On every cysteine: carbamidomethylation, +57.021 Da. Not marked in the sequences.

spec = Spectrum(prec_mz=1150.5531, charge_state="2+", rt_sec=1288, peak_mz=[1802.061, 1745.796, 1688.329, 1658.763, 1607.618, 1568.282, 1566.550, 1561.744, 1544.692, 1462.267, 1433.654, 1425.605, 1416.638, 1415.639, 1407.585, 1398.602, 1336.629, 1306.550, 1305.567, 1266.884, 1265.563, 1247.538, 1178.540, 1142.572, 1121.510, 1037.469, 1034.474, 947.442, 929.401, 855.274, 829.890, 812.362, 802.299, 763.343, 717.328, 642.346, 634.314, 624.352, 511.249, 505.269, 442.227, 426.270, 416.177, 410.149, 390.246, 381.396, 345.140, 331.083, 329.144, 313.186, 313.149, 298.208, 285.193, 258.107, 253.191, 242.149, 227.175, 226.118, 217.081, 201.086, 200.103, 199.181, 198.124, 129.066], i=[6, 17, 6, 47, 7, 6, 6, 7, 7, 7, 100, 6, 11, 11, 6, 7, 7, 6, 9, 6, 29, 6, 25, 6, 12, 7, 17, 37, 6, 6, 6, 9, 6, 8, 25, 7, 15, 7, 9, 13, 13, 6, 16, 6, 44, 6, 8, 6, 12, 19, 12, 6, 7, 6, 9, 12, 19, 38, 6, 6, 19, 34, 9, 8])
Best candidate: LIAGAESPQPASGSSPSEEDRSK
Match probability: 99%
Calculated mass: 2299.0928 Da
Mass error: -0.5 ppm
Intensity explained: 77%
Cleavages seen: 14 of 22
Observed mass: 2299.092 Da
Order taken from the database: G4-A5, P8-Q9, P10-A11, P16-E18, R21-K23
Peak labels:
* 390.246 = y3
* 505.269 = y4
* 634.314 = y5
* 947.442 = y8
* 1034.474 = y9
* 1121.510 = y10
* 1178.540 = y11
* 1265.563 = y12
* 1433.654 = y14
* 717.328 = y14++
* 1658.763 = y16
* 829.890 = y16++
* 1745.796 = y17
* 1037.469 = y21++
* 227.175 = b2
* 298.208 = b3
* 426.270 = b5
* 642.346 = b7
* 1247.538 = y12-H2O
* 1415.639 = y14-H2O
* 1416.638 = y14-NH3
* 1544.692 = y15-NH3
* 929.401 = y18-NH3++
* 1336.629 = b15-NH3
* 199.181 = a2
* 129.066 = AG internal
* 198.124 = PQ-CO internal
* 200.103 = AGA internal
* 201.086 = AE internal
* 217.081 = ES internal
* 226.118 = PQ internal
* 242.149 = IAG internal
* 258.107 = GAE internal
* 313.149 = SPQ internal
* 313.186 = IAGA internal
* 329.144 = AGAE internal
* 345.140 = GAES internal

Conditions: Experimental condition: run type: standard. Ions fragmented via HCD. No biological sample was used; the peptides were synthesised.